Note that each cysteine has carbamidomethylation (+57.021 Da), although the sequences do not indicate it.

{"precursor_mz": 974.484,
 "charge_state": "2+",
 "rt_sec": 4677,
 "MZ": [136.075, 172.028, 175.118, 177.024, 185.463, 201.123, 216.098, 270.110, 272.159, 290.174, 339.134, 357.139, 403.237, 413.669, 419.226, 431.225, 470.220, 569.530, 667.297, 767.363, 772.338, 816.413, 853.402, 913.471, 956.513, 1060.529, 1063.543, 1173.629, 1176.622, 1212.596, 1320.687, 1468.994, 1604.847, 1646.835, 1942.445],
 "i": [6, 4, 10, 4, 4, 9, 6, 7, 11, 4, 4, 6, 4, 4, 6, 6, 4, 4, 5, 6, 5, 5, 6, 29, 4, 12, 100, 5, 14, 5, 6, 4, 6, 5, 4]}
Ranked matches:
1. TNSPGDSLIPISVSFEER (confidence 0.90)
Modified residues: none | Formula: C84H134N22O31 | Theoretical neutral mass: 1946.9585 Da | Protein's organism: Aspergillus brasiliensis | Neutral mass: 1946.953 Da
Annotated peaks: 1063.543 (y9+), 1176.622 (y10+), 175.118 (y1+), 201.123 (int SL), 270.110 (int PGD), 853.402 (y7+), 357.139 (int SPGD), 216.098 (b2+), 667.297 (y5+), 772.338 (b8+), 470.220 (int PGDSL)

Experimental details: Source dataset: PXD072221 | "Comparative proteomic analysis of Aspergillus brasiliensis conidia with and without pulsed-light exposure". Material from Aspergillus brasiliensis CBS 101740 was analysed. Digested with trypsin. The mass spectrometer used for acquisition was Q Exactive HF.